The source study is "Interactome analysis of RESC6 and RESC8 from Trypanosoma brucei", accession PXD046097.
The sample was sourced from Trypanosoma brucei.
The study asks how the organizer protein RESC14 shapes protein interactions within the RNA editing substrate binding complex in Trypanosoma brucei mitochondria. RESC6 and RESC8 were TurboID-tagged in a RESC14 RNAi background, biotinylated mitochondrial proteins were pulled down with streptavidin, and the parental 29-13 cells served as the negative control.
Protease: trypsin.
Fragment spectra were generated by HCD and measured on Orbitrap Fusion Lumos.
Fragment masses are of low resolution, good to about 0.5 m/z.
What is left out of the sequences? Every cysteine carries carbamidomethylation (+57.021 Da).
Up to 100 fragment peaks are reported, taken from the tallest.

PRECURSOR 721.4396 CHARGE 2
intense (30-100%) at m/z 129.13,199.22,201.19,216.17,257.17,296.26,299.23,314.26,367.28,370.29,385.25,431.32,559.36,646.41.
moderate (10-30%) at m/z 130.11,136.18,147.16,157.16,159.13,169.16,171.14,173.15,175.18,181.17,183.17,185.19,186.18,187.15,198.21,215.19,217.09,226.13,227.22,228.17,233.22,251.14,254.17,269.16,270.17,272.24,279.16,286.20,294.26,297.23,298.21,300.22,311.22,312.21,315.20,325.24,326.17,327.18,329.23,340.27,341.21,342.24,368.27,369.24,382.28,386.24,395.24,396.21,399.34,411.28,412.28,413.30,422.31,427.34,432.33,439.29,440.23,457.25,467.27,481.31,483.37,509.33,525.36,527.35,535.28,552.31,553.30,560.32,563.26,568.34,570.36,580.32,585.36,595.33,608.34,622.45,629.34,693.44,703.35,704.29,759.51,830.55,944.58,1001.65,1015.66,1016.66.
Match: LSLLANALSKPTLT (0.99)
PTMs: none; Calculated mass: 1440.8552 Da; Error: +6.6 ppm; Explained intensity: 30%; Bonds covered: 10 of 13; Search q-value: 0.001; Residues the ladder does not order: L1-S2, P11-T12, L13-T14
Peak annotations:
- y2, 233.22
- y4, 431.32
- y5, 559.36
- y6, 646.41
- y7, 759.51
- y8, 830.55
- y9, 944.58
- y10, 1015.66
- b2, 201.19
- b3, 314.26
- b4, 427.34
- y2-18, 215.19
- b2-18, 183.17
- b3-18, 296.26
- b6-17, 595.33
- a2, 173.15
- a3, 286.20
- a4, 399.34
- y4 M+1, 432.33
- y5 M+1, 560.32
- y10 M+1, 1016.66